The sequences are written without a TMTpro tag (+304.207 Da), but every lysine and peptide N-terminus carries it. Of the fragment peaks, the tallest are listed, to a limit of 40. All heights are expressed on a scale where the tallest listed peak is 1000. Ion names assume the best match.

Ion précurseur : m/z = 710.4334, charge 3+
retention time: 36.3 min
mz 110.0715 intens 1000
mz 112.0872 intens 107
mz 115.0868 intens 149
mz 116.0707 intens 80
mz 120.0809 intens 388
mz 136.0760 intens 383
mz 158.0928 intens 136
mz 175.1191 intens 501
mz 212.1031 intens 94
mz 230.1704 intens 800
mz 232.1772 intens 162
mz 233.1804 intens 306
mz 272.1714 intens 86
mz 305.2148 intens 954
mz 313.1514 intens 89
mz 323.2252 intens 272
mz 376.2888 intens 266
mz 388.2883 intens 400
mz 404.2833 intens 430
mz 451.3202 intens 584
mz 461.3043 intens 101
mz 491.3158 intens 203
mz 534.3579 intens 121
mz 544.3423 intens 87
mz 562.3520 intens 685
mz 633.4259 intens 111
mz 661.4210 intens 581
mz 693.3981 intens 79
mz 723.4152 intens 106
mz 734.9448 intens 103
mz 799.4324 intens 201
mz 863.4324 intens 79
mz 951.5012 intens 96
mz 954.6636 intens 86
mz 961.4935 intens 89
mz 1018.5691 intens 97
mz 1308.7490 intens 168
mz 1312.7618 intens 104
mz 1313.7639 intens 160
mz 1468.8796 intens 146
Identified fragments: {"451.3202": "y1+ +K", "954.6636": "y3+ +AK", "1468.8796": "y8+", "734.9448": "y8++", "404.2833": "b1+ +V", "491.3158": "b2+ +S", "562.3520": "b3+ +A", "661.4210": "b4+ +V", "544.3423": "b3-H2O+", "376.2888": "a1+", "534.3579": "a3+", "633.4259": "a4+", "313.1514": "internal-PTN", "305.2148": "cleaved tag"}
Candidate peptides: {"VSAVPTNMAAKK": "99%"}
PTMs: only the fixed ones | Intensity explained: 42% | Backbone bonds with an ion: 6 of 11 | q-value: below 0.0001 | Protein match: Zinc finger RNA-binding protein (ZFR, Q96KR1) | Protein's organism: Homo sapiens

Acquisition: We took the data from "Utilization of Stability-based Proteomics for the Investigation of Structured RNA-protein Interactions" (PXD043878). The sample derives from Homo sapiens. Experimental condition: strain: LNCaP; material: nuclear lysate. Digestion of the proteins employed trypsin. The instrument in this experiment was Orbitrap Exploris 480; ions were fragmented by HCD.